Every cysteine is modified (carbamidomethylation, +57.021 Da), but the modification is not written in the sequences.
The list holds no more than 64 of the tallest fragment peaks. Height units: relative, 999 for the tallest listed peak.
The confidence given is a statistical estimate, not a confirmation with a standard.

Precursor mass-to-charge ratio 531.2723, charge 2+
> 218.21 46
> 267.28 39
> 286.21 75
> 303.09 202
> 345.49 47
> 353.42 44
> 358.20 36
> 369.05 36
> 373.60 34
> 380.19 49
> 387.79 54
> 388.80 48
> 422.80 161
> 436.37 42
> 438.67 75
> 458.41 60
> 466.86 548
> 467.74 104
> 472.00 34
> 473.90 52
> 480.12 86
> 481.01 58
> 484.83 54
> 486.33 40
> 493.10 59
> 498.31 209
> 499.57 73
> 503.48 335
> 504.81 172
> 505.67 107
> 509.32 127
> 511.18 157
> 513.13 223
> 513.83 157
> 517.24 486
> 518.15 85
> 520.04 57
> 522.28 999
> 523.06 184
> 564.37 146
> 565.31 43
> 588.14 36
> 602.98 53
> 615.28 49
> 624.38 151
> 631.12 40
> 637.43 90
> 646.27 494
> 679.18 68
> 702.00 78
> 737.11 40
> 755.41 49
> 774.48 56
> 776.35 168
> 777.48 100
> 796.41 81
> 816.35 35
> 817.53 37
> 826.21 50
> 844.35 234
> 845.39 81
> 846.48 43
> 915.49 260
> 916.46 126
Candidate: ERPDQFAAK (confidence 99%)
Chemical formula: C46H72N14O15 | Theoretical neutral mass: 1060.5302 Da | Precursor error: -0.1 ppm | Matched intensity: 41% | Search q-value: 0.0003 | Observed mass: 1060.530 Da
Ions assigned: 218.21: y2, 286.21: b2, 422.80: b7++, 436.37: y4, 466.86: y8++, 498.31: b4, 522.28: p-H2O++, 564.37: y5, 565.31: y5 iso1, 755.41: b6-H2O, 776.35: y7, 777.48: y7 iso1, 844.35: b7, 845.39: b7 iso1, 915.49: b8, 916.46: b8 iso1

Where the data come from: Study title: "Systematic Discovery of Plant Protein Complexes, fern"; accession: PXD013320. Source organism: Ceratopteris richardii. The sample: run type: fraction series; material: frond extract; extract: native extract, size exclusion chromatography. Proteolytic enzyme: trypsin. The measurements were made on Orbitrap Fusion. The fragment scans are low resolution (about ±0.5 m/z).